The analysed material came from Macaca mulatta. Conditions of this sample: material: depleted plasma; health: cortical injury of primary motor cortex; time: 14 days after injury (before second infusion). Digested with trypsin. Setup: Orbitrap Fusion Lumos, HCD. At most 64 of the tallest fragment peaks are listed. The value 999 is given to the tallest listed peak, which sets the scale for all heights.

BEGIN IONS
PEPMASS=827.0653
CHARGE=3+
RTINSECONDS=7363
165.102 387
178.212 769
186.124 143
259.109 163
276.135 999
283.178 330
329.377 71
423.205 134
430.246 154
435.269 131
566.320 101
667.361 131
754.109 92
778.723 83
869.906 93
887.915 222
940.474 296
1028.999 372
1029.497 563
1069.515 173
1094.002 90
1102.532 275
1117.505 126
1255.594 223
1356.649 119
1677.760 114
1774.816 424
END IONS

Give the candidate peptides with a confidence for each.
FQFPGKPGTYTGEELC[+57.0215]TMFIR - very high

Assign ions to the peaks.
ion	m/z
b2+	276.135
y18++ M+1	1029.497
y15+	1774.816
y18++	1028.999
PGK internal	283.178
y7+	940.474
y19++	1102.532
y10+	1255.594
y15++	887.915
y8+	1069.515
b2-NH3+	259.109
FPGK internal	430.246
GK internal	186.124
b3+	423.205
y3+	435.269
y5+	667.361
y11+	1356.649
y14+	1677.760
y4+	566.320
y19-NH3++	1094.002